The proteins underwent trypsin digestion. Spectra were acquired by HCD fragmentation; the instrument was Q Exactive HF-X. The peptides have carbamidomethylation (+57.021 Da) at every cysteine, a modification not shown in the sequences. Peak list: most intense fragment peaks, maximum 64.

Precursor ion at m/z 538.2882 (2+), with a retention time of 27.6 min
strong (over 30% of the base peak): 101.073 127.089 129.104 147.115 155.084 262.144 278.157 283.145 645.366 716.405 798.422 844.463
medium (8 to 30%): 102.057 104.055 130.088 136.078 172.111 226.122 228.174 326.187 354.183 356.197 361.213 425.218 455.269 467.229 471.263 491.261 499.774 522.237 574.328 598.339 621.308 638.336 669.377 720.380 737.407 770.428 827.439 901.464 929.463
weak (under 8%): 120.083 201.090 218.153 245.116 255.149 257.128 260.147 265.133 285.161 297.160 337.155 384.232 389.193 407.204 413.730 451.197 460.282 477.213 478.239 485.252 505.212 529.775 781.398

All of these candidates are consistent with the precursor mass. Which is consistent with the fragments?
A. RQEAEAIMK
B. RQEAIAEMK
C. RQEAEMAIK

(B)

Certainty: very high, 99%
Peak annotations:
147.115 → y1
278.157 → y2
407.204 → y3
478.239 → y4
485.252 → b4
598.339 → b5
669.377 → b6
798.422 → b7
929.463 → b8
129.104 → y1-H2O
130.088 → y1-NH3
260.147 → y2-H2O
389.193 → y3-H2O
901.464 → y8-H2O
326.187 → b6-H2O 2+
781.398 → b7-NH3
770.428 → a7
529.775 → parent-NH3 2+
101.073 → imm. Q
102.057 → imm. E
104.055 → imm. M